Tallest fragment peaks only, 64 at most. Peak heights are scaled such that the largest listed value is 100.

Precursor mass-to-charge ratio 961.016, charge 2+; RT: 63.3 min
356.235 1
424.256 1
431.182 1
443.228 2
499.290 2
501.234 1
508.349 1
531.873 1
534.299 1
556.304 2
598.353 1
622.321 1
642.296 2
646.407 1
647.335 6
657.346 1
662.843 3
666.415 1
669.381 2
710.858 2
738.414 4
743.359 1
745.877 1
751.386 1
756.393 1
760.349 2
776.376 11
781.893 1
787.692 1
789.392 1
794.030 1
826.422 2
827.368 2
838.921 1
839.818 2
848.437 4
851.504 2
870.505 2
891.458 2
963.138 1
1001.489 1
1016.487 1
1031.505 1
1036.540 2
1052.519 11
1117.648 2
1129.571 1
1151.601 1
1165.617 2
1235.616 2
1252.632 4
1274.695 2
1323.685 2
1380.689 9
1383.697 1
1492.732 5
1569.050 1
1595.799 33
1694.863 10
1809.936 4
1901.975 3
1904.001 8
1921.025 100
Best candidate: LLVSQGASIYIENKEEK (prob. 99%)
Formula: C85H141N21O29
Monoisotopic mass: 1920.0204 Da
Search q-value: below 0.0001
From protein: 26S proteasome non-ATPase regulatory subunit 10 (PSMD10, O75832)
Protein's organism: Homo sapiens
Order not fixed by the main ion series: S4-Q5, Y10-I11, N13-K17
Explained peaks:
| m/z | ion |
|---|---|
| 598.353 | b6 |
| 647.335 | y5 |
| 669.381 | b7 |
| 738.414 | b8-H2O |
| 745.877 | y13-H2O++ |
| 776.376 | y6 |
| 789.392 | y14-H2O++ |
| 838.921 | y15-H2O++ |
| 851.504 | b9-H2O |
| 1052.519 | y8 |
| 1165.617 | y9 |
| 1235.616 | y10-NH3 |
| 1252.632 | y10 |
| 1274.695 | b12 |
| 1323.685 | y11 |
| 1380.689 | y12 |
| 1595.799 | y14 |
| 1694.863 | y15 |
| 1921.025 | p |

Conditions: Species sampled: Homo sapiens. Digestion of the proteins employed trypsin. The peptides were measured on timsTOF Pro 2.